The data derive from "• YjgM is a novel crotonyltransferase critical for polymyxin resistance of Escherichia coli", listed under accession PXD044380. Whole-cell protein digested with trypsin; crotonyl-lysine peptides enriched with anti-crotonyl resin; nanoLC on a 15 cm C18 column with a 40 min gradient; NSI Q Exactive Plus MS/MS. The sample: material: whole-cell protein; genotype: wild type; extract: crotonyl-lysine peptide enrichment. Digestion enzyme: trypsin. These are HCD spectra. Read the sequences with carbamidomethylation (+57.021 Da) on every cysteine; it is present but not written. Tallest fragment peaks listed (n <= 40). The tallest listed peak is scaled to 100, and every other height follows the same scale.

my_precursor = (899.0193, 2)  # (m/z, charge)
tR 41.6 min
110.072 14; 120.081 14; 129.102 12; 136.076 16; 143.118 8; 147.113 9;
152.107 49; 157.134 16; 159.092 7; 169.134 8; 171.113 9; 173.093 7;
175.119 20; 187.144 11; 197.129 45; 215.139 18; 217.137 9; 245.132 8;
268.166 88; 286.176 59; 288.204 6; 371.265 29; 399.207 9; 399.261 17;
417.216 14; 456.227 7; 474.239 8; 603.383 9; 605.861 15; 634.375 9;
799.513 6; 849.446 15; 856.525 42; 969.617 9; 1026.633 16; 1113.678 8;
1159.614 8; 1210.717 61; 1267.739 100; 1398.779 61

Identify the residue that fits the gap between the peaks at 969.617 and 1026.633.
The gap comes to 57.016. The residue that fits is glycine (G), residue mass 57.021.

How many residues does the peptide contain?
Peptide length = 17 residues.

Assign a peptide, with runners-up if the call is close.
ITAIMGPSGIGK[+68.0262]TTLLR
How sure: secure, 99%

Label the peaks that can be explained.
mz,ion
143.118,internal GI-CO
171.113,internal GI
173.093,internal TA
175.119,y1
187.144,a2
197.129,b2-H2O
215.139,b2
217.137,internal IM-CO
245.132,internal IM
268.166,b3-H2O
286.176,b3
288.204,y2
371.265,a4
399.207,internal IMGP
399.261,b4
417.216,internal TAIM
603.383,y5
605.861,y11++
634.375,y12++
856.525,y7
969.617,y8
1026.633,y9
1210.717,y11
1267.739,y12
1398.779,y13

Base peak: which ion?
m/z 1267.739 is assigned as y12, that is, the last 12 residues (GPSGIGKTTLLR), charge 1+.

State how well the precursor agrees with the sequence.
Error in ppm: +0.6 (calculated m/z 899.0188).

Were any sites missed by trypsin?
No missed cleavages.

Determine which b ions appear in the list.
b2, b3 and b4.